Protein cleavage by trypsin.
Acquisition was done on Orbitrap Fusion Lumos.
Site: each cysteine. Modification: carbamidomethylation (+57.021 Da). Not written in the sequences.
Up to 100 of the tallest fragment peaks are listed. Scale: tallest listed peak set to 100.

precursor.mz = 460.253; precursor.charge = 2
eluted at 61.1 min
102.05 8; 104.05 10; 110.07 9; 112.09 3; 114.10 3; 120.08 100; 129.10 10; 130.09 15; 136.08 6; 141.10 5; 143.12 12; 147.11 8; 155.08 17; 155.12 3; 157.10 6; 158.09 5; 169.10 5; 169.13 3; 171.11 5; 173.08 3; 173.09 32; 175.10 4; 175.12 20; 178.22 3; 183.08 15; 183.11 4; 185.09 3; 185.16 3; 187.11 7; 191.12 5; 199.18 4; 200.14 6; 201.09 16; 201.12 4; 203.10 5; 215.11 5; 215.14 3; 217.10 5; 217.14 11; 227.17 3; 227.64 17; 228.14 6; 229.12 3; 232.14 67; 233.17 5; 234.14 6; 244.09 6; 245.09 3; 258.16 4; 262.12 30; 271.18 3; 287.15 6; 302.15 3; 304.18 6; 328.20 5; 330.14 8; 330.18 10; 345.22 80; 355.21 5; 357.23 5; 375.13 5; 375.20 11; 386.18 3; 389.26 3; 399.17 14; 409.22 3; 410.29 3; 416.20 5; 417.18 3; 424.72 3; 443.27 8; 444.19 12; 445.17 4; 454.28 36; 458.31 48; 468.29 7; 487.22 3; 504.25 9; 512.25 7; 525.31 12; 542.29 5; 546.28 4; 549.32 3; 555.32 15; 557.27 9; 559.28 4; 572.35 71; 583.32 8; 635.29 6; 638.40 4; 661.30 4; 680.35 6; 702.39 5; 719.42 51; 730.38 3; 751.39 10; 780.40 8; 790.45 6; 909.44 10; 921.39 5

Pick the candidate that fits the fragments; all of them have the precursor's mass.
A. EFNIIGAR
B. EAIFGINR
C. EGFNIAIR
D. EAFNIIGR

Candidate D: EAFNIIGR.

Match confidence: 0.99
Annotated peaks: 102.05 a1; 112.09 immonium R-NH3; 120.08 immonium F; 143.12 internal IG-CO; 158.09 y1-NH3; 171.11 internal IG; 173.09 a2; 175.12 y1; 183.08 b2-H2O; 199.18 internal II-CO; 201.09 b2; 215.11 y2-NH3; 227.17 internal II; 232.14 y2; 262.12 internal FN; 328.20 y3-NH3; 330.14 b3-H2O; 345.22 y3; 375.20 internal FNI; 444.19 b4-H2O; 445.17 b4-NH3; 458.31 y4; 555.32 y5-NH3; 557.27 b5-H2O; 572.35 y5; 702.39 y6-NH3; 719.42 y6; 790.45 y7